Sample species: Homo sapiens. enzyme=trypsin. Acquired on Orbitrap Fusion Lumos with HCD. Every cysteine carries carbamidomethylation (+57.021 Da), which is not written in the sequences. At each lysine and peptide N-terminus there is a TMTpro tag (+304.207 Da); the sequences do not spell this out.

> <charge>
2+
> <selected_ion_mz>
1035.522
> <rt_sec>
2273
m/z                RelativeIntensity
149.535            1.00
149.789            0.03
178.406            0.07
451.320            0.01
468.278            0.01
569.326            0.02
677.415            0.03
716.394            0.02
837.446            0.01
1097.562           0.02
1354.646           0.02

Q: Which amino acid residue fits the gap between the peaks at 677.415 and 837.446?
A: The distance between the peaks is 160.031, which fits the residue mass of cysteine (C) with carbamidomethylation, 160.031.

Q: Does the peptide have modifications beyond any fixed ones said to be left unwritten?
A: No, there is none to report.

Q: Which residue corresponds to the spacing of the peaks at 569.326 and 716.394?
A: A difference of 147.068 is observed; it matches phenylalanine (F), residue mass 147.068.

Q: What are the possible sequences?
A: YTFPCPYCPEK [90%]

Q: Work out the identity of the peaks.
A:
y3	677.415
b3	716.394
y6	1097.562
y8	1354.646
b2	569.326
y4	837.446
b1	468.278
y1	451.320

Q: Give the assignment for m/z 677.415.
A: m/z 677.415 corresponds to y3, i.e. the last 3 residues (PEK), charge 1+.

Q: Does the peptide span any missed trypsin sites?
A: None were missed.

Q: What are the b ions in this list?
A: b1, b2 and b3.

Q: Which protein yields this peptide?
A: E3 ubiquitin-protein ligase RNF114 (RNF114, Q9Y508), residues 139 to 149.